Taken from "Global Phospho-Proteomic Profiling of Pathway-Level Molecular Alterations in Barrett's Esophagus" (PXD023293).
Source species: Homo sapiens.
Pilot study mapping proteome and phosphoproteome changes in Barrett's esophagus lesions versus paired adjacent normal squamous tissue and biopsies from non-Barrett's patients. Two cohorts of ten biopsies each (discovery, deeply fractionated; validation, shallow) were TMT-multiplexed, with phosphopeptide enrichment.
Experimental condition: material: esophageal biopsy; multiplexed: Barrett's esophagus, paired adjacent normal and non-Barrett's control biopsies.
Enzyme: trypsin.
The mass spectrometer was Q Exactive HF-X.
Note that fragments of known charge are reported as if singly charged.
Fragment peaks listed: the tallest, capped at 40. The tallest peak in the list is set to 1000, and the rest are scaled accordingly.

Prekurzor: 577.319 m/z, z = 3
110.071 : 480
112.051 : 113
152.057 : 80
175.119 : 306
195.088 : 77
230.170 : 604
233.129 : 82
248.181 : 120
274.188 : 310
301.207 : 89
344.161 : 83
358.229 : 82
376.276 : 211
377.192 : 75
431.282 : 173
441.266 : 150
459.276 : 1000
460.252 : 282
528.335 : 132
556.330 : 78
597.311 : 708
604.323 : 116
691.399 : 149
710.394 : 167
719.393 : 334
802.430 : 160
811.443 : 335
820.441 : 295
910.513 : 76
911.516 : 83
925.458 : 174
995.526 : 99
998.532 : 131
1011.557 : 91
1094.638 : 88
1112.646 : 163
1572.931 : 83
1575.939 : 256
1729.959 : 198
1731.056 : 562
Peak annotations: 175.119 y1 +R | 274.188 y2 +V | 460.252 y4 +GE | 597.311 y5 +H | 710.394 y6 +L | 811.443 y7 +T | 910.513 y8 +V | 1011.557 y9 +T | 301.207 b1 +[TMT6plex]-A | 358.229 b2 +G | 459.276 b3 +T | 556.330 b4 +P | 719.393 b5 +Y | 820.441 b6 +T | 441.266 b3-H2O | 802.430 b6-H2O | 431.282 a3 | 528.335 a4 | 691.399 a5 | 195.088 HG internal | 110.071 imm(H) | 230.170 cleaved tag | 911.516 y8 iso1
Potential peptides:
  [TMT6plex]-AGTPYTVTLHGEVR	0.99
Modifications: a TMT 6/10/11-plex tag on the N-terminus; Molecular formula: C74[13C]4H125N20[15N]O23; Calculated mass: 1728.9362 Da; Bond coverage: 12 of 13; Protein match: Tenascin (TNC, P24821); Order not fixed by the main ion series: G11-E12